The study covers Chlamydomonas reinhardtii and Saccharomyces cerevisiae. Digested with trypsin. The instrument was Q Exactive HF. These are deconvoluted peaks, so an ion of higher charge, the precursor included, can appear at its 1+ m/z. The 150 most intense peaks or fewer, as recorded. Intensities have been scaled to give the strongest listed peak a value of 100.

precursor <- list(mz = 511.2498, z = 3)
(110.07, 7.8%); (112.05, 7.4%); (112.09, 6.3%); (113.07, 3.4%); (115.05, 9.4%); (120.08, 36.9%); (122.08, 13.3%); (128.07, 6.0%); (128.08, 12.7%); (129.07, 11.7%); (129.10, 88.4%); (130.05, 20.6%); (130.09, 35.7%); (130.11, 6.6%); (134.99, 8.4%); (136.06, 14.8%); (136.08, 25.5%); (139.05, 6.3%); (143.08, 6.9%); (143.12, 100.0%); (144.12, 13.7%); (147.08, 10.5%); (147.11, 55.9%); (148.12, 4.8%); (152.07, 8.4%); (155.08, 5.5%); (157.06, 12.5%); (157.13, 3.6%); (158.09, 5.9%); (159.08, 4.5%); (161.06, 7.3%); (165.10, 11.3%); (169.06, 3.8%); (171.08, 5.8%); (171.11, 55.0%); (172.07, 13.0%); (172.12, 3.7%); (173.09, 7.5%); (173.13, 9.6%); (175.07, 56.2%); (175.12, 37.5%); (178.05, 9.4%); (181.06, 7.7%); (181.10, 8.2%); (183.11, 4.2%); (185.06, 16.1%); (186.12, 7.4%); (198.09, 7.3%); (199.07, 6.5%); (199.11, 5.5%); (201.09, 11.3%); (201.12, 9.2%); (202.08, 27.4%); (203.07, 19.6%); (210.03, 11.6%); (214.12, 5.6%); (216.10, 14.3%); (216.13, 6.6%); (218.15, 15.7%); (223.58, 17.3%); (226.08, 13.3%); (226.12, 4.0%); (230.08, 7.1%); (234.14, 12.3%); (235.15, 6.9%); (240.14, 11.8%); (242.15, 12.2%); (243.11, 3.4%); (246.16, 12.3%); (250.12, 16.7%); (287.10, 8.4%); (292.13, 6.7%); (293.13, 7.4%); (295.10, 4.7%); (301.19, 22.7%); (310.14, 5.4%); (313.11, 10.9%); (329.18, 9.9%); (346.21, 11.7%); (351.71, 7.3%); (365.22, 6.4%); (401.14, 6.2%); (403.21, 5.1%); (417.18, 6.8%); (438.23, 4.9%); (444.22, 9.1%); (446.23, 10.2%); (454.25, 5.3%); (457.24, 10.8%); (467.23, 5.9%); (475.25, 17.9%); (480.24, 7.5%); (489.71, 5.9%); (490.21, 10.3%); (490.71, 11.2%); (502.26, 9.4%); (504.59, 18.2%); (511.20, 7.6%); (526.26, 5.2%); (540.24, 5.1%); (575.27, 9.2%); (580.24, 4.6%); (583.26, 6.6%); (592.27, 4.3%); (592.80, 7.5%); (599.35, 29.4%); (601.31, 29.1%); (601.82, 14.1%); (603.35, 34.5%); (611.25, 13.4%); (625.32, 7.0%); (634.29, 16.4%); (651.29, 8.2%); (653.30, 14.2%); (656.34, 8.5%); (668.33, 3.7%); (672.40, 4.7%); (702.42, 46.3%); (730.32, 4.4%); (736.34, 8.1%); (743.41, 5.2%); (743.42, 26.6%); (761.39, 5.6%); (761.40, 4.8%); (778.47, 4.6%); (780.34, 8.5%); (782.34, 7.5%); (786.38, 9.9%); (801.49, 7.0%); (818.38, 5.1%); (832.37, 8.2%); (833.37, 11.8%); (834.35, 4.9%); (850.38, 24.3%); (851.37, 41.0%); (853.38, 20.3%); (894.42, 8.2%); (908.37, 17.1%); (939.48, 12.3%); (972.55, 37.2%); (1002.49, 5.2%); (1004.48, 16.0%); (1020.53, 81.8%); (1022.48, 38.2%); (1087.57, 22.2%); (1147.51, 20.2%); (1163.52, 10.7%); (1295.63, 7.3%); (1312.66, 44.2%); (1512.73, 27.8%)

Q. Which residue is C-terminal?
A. Lysine [K].

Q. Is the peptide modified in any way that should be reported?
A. No modification to report.

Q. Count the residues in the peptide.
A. 14 residues.

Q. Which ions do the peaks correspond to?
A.
147.11 y1+
218.15 y2+
346.21 y3+
475.25 y4+
603.35 y5+
702.42 y6+
351.71 y6++
801.49 y7+
972.55 y9+
1087.57 y10+
601.31 y11++
203.07 b2+
129.10 y1-H2O+
130.09 y1-NH3+
201.12 y2-NH3+
329.18 y3-NH3+
457.24 y4-H2O+
592.80 y11-NH3++
1312.66 y12-NH3+
656.34 y12-H2O++
185.06 b2-H2O+
313.11 b3-H2O+
175.07 a2+
287.10 int(NDG)
401.14 int(NDGN)
130.11 y1-H2O+ isotope
148.12 y1+ isotope

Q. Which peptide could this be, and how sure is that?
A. {"DSQNDGNVVKEQAK": "99%"}

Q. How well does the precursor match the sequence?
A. The m/z calculates to 511.2497, so the error is +0.1 ppm.

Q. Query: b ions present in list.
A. b2.

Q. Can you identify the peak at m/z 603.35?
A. m/z 603.35 = y5+; the last 5 residues (KEQAK), charge 1+.

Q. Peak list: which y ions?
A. y1, y2, y3, y4, y5, y6, y7, y9, y10 and y11.